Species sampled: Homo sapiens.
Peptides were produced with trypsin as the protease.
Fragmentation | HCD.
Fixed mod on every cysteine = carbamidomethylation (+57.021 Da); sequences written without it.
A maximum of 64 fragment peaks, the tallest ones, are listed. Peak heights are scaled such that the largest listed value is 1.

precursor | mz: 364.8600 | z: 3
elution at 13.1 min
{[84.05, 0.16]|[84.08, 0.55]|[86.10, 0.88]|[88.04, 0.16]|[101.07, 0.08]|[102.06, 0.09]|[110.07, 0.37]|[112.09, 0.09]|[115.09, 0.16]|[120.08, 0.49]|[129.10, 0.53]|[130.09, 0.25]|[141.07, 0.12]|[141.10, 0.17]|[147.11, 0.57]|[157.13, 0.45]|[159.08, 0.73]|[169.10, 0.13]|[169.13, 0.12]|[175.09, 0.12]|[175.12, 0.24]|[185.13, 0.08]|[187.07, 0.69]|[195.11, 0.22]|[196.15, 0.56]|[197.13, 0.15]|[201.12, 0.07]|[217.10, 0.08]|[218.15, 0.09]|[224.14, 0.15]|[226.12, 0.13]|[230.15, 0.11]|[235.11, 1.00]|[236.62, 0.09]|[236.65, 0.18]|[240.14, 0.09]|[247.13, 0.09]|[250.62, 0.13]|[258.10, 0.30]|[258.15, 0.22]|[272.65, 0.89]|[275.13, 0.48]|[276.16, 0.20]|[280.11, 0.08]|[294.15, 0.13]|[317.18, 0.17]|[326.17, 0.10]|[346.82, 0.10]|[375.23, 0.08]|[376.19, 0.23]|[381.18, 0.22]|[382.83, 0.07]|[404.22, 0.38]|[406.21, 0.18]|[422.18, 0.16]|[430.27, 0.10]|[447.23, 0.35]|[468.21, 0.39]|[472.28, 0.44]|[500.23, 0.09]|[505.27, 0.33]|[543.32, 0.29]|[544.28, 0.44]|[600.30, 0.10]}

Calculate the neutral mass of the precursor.
Neutral mass = 3 × (m/z − 1.00728) = 1091.558 Da.

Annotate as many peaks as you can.
y1 = 147.11, y2 = 294.15, y3 = 381.18, b2 = 275.13, b4 = 500.23, b4^2 = 250.62, y1-H2O = 129.10, y1-NH3 = 130.09, y2-CH4SO = 230.15, y3-CH4SO = 317.18, y4-CH4SO = 430.27, a2 = 247.13, immonium Q-NH3 = 84.05, immonium K-NH3 = 84.08, immonium L/I = 86.10, immonium Q = 101.07, immonium H = 110.07

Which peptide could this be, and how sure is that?
HHPQVLSM[+15.9949]K
How sure: 0.99

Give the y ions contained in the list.
y1, y2 and y3.

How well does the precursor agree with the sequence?
The calculated m/z is 364.8588, so the error is +3.3 ppm.